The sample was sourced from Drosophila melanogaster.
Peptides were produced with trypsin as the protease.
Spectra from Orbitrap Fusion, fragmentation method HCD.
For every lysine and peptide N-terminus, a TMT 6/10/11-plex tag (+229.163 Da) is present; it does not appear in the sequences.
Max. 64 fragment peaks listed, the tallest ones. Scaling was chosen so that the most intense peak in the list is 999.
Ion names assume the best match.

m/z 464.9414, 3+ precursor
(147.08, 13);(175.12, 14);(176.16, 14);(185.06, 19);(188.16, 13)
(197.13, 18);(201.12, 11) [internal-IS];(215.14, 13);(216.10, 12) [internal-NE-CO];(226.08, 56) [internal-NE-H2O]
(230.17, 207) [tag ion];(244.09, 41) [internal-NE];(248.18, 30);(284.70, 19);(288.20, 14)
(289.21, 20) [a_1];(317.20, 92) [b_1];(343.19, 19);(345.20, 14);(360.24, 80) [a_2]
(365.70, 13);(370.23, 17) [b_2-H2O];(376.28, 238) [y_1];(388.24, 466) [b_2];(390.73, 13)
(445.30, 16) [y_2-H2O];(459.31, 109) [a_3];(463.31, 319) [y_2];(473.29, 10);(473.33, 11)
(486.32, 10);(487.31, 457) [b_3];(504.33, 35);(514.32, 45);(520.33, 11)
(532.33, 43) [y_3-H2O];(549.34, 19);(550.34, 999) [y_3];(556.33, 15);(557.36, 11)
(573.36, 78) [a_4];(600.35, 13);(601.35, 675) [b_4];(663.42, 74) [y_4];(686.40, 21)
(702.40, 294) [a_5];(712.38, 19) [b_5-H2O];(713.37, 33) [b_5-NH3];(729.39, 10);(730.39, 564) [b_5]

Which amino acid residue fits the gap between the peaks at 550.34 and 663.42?
The gap equals 113.08 and corresponds to leucine or isoleucine (L/I), which has a residue mass of 113.08.

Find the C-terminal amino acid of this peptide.
Lysine, i.e. K.

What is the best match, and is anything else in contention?
SAVNEISSK
Match confidence: 99%

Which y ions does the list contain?
y1, y2, y3 and y4.